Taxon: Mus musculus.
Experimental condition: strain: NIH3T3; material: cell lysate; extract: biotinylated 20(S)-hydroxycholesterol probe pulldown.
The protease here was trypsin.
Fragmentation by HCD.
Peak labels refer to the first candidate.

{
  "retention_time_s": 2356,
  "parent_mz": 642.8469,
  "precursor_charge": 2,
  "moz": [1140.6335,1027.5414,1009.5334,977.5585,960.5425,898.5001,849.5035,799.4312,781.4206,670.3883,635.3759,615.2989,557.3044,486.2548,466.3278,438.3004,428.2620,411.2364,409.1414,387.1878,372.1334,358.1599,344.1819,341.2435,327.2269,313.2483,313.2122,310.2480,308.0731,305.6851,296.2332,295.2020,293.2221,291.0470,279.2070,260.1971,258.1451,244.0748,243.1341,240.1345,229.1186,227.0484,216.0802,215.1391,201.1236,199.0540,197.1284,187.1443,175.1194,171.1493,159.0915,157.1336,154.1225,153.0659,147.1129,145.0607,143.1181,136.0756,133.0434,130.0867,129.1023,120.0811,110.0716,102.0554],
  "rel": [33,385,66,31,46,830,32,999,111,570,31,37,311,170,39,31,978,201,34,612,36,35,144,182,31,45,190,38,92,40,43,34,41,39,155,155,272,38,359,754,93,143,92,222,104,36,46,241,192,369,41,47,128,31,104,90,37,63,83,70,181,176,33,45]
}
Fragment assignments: 175.1194 y1 +R, 428.2620 y4 +PGV, 557.3044 y5 +E, 670.3883 y6 +I, 799.4312 y7 +E, 898.5001 y8 +V, 1027.5414 y9 +E, 1140.6335 y10 +L, 145.0607 b1 +[+43.0058]-T, 258.1451 b2 +L, 387.1878 b3 +E, 486.2548 b4 +V, 615.2989 b5 +E, 411.2364 y4-NH3, 781.4206 y7-H2O, 1009.5334 y9-H2O, 240.1345 b2-H2O, 201.1236 int EV-CO, 215.1391 int LE-CO, 229.1186 int EV, 243.1341 int LE, 358.1599 int EVE, 102.0554 imm. E
Best hit: [+43.0058]-TLEVEIEPGVR (90%)
Matched intensity: 68%; Bonds covered: 8 of 10; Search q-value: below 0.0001; Protein match: DnaJ homolog subfamily B member 11 (Dnajb11, Q99KV1); Species: Mus musculus